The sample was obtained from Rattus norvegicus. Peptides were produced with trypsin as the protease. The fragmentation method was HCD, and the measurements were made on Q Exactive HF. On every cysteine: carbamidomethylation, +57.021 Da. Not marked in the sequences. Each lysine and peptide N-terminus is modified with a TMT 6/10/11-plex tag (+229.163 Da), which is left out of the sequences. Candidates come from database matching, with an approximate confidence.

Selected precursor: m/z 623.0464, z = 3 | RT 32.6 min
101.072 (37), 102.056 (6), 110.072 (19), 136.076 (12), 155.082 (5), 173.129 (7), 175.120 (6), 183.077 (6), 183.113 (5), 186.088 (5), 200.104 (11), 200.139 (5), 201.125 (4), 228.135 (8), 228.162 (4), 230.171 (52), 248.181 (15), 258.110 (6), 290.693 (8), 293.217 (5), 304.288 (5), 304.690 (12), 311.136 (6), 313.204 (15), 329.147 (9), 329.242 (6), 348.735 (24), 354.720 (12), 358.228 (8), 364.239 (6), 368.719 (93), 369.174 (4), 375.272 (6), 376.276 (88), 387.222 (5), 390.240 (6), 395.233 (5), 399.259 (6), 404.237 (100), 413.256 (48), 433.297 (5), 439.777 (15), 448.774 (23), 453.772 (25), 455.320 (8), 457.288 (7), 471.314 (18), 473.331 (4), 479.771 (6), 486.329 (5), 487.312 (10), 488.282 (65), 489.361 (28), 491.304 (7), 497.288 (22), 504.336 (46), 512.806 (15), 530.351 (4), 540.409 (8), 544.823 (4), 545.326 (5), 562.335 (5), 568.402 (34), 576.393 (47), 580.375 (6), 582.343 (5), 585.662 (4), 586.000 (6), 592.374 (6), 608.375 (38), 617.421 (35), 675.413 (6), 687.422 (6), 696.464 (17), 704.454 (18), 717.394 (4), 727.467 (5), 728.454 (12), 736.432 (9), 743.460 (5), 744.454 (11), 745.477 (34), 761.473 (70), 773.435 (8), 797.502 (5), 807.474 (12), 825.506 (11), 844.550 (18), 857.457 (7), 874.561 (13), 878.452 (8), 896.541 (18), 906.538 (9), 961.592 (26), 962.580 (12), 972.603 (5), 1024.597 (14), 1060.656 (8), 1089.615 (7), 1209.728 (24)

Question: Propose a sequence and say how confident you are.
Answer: QLHQAVSIGQSLK, 0.99

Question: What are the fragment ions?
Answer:
immonium Q: 101.072
immonium H: 110.072
int SI-CO: 173.129
int SI-H2O: 183.113
int GQ: 186.088
int QA: 200.104
int SI: 201.125
intact tag: 230.171
b3^2: 304.690
b1: 358.228
b4^2: 368.719
y1: 376.276
b5-H2O^2: 395.233
b5^2: 404.237
b6^2: 453.772
b2: 471.314
b7-H2O^2: 488.282
y2: 489.361
b7^2: 497.288
b8-H2O^2: 544.823
b8-H2O^2 13C: 545.326
y3: 576.393
a3: 580.375
b9^2: 582.343
b3: 608.375
y4-NH3: 687.422
y4: 704.454
b4: 736.432
y5-H2O: 743.460
y5-NH3: 744.454
y5: 761.473
b5: 807.474
y6: 874.561
b6: 906.538
y7: 961.592
y8: 1060.656
b8-NH3: 1089.615

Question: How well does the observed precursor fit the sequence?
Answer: Compared with the calculated m/z (623.0437), the error amounts to +4.3 ppm.